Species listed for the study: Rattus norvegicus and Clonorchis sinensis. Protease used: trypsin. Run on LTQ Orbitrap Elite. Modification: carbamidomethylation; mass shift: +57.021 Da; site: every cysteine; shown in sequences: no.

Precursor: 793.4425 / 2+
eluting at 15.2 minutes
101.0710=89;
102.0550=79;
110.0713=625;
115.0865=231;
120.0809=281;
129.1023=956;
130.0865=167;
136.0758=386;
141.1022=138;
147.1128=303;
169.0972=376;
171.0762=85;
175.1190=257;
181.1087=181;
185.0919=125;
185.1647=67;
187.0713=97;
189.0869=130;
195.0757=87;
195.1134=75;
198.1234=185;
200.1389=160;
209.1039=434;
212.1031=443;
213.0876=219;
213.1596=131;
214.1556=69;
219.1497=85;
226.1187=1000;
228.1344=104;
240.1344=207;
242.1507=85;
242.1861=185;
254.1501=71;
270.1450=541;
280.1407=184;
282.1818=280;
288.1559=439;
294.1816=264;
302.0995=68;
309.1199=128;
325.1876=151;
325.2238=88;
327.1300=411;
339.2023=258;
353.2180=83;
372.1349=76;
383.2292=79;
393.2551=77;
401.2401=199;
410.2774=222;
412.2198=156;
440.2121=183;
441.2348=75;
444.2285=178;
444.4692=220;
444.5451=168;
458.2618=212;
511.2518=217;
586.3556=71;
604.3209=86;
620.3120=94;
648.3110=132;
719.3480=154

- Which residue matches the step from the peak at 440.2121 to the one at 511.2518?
  The match is alanine (A): gap 71.0397, residue mass 71.0371.

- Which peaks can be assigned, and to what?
  458.2618 = y4 | 586.3556 = y5 | 213.0876 = b2 | 327.1300 = b3 | 440.2121 = b4 | 511.2518 = b5 | 648.3110 = b6 | 719.3480 = b7 | 102.0550 = y1-H2O | 441.2348 = y4-NH3 | 195.0757 = b2-H2O | 309.1199 = b3-H2O | 185.0919 = a2 | 412.2198 = a4 | 620.3120 = a6 | 240.1344 = int. APA | 280.1407 = int. AHA | 282.1818 = int. PAL | 325.1876 = int. PNI | 339.2023 = int. PQL | 353.2180 = int. APAL | 410.2774 = int. PALK | 604.3209 = int. PNIAHA | 101.0710 = immonium Q | 110.0713 = immonium H

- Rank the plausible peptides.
  DPNIAHAPALKPQLT
Posterior probability: 0.99

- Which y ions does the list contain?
  y4 and y5.

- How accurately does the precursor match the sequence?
  The m/z calculates to 793.4385, so the error is +5.1 ppm.

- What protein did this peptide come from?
  urocanate hydratase (CSKR_102215, A0A419PFN1, Clonorchis sinensis), residues 23 to 37.